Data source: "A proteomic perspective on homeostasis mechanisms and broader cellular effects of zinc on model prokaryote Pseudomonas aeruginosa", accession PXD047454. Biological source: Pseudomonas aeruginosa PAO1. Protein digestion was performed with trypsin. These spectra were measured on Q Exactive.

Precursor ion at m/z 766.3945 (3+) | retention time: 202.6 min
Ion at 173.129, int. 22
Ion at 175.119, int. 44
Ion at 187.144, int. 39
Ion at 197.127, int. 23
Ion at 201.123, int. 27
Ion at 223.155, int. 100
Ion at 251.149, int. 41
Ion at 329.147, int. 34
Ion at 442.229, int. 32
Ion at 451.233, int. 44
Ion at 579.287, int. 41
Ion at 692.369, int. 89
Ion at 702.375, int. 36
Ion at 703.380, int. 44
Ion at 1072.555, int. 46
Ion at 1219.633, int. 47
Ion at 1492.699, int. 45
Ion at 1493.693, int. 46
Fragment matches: 223.155 a2 | 692.369 b6 | 1219.633 y10 | 1493.693 y13 iso1 | 1072.555 y9 | 1492.699 y13 | 175.119 y1 | 451.233 b4 | 579.287 b5 | 251.149 b2 | 329.147 int(EAQ) | 442.229 int(IEAQ) | 201.123 int(TV) | 173.129 int(TV-CO)
What it could be:
1. HIEAQILADSFGNTVHLFER (very likely)
Elemental formula: C103H157N29O31 | Theoretical neutral mass: 2296.1600 Da | Matched intensity: 82% | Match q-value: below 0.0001 | Taxon: Pseudomonas aeruginosa | Neutral mass: 2296.162 Da | Residues the ladder does not order: H1-I2, E3-A4, A8-S10, G12-E19